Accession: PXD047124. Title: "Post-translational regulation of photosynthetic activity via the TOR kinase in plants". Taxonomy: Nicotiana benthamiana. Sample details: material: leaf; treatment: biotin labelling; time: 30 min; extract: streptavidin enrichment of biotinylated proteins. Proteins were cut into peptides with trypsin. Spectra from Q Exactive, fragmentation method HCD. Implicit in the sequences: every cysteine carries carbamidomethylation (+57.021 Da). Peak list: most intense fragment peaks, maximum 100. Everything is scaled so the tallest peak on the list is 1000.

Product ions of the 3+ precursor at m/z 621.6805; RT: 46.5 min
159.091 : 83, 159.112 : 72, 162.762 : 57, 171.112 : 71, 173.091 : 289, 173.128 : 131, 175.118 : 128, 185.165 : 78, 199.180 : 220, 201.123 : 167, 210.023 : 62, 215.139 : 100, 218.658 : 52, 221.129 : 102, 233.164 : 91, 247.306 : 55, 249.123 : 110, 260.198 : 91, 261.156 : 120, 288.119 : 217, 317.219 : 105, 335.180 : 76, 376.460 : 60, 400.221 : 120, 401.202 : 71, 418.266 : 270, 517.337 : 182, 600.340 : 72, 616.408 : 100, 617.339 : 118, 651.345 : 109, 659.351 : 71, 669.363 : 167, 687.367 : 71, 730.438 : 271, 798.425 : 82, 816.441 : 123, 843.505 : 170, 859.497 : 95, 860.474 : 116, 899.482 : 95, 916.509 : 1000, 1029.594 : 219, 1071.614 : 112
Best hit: TAGGISVTFLGENVVTGLK
P(correct): 99%
Alternatives: none
Modified residues: none
Formula: C83H139N21O27
Error: +2.5 ppm
Backbone bonds with an ion: 12 of 18
Residues the ladder does not order: T1-A2, G3-I5, S6-T8, L18-K19
Interpreted peaks: y9 916.509 | b2 173.091 | y7 730.438 | y4 418.266 | y10 1029.594 | y5 517.337 | b8-H2O 669.363 | y4-NH3++ 201.123 | b9-H2O 816.441 | b5 400.221 | internal TF 249.123 | y3 317.219 | internal TF-CO 221.129 | y6 616.408 | y9-NH3 899.482 | y8 859.497 | y2 260.198 | y3++ 159.112 | internal GI 171.112 | b8 687.367
Probably mixed in: TADILLGWINK (2+), giving y2 261.156 | b3 288.119 | b4 401.202 | y5 617.339 | y7 843.505 | y9 1071.614